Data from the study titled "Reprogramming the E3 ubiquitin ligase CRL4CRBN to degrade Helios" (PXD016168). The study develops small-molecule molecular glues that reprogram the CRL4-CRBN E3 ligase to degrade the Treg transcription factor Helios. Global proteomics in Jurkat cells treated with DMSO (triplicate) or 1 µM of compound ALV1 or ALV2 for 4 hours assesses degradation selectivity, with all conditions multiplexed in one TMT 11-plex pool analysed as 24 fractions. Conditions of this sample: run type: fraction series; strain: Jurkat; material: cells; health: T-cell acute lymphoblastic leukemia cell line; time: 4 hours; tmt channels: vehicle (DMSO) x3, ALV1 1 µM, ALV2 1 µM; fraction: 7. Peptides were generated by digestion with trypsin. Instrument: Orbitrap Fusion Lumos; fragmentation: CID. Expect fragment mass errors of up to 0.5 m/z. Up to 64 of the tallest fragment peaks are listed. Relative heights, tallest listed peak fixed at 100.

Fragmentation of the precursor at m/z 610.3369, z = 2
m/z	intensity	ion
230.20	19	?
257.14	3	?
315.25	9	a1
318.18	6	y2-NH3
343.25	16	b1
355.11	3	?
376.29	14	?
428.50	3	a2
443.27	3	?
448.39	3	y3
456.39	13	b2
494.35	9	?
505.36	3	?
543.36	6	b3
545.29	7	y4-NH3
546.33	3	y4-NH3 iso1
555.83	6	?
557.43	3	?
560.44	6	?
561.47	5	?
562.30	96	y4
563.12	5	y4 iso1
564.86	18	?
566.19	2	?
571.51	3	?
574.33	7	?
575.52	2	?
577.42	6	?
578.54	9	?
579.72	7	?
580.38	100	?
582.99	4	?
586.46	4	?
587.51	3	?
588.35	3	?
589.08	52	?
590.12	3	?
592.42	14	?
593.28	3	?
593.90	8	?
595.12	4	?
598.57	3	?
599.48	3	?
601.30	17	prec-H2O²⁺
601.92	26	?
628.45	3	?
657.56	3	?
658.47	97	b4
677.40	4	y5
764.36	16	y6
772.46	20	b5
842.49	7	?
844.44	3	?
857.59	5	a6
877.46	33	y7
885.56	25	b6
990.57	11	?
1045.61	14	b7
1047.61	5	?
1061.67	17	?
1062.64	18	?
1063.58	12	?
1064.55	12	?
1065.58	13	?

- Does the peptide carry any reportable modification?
  Affirmative: a TMT 6/10/11-plex tag on the N-terminus and carbamidomethylation on C7.

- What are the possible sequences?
  #1 [+229.1629]-LLSDNLC[+57.0215]R 99%

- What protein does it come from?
  Breast cancer type 2 susceptibility protein (BRCA2, P51587), residues 1615 to 1622.

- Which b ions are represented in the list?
  b1, b2, b3, b4, b5, b6 and b7.

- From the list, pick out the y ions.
  y3, y4, y5, y6 and y7.

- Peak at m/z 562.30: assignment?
  m/z 562.30, ion y4, the last 4 residues (NLCR), charge 1+.